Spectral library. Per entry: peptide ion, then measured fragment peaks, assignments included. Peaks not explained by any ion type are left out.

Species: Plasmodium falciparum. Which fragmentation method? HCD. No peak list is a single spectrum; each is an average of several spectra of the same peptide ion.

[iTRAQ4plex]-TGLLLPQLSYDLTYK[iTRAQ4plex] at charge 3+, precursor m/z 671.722
136.0756   330 Imm-Y
145.1081   162 intact tag
173.1284   27 int LS-CO
183.1128   23 int LS-H2O
183.1490   146 int LP-CO
197.1283   28 int LT-H2O
198.1235   80 int PQ-CO
201.1233   80 int LS
211.1440   65 int LP
215.1389   38 int LT
223.1075   134 int SY-CO
226.1184   471 int PQ
229.1181   32 int DL
242.1497   24 int QL
246.1566   37 b1
251.1023   63 int SY
279.0969   66 int YD
291.2147   948 y1
303.1776   74 b2
312.1551   74 int DLT-H2O
330.1658   23 int DLT
339.2023   81 int LPQ
366.1291   89 int SYD
388.2675   266 a3
416.2624   615 b3
426.2340   25 int PQLS
454.2783   446 y2
501.3519   160 a4
529.3467   1000 b4
537.3165   24 y3-H2O
555.3260   312 y3
614.4363   90 a5
642.4310   646 b5
650.4001   37 y4-H2O
668.4107   168 y4
704.3246   24 int PQLSYD
783.4370   113 y5
784.4309   39 y5 13C
867.5421   80 b7
946.4995   46 y6
1033.5308   59 y7
1146.6140   22 y8
P(correct): 99%

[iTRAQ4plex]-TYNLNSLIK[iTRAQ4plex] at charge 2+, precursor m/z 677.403
136.0755   85 Imm-Y
145.1089   225 intact tag
218.1617   124 a1
246.1555   46 b1
274.1870   49 y1-NH3
291.2142   1000 y1
404.2983   441 y2
495.2696   84 a3
517.3816   190 y3
523.2625   460 b3
586.4018   31 y4-H2O
604.4146   290 y4
608.3531   143 a4
618.3366   40 b4-H2O
636.3484   308 b4
668.3951   193 precursor-H2O²⁺
668.8917   373 precursor-NH3²⁺
701.4351   42 y5-NH3
718.4577   293 y5
722.3957   34 a5
750.3862   119 b5
819.4100   63 b6-H2O
831.5389   98 y6
837.4216   128 b6
932.4930   67 b7-H2O
933.4832   34 b7-NH3
945.5850   114 y7
950.4998   52 b7
1063.5911   43 b8
1108.6539   58 y8
P(correct): 99%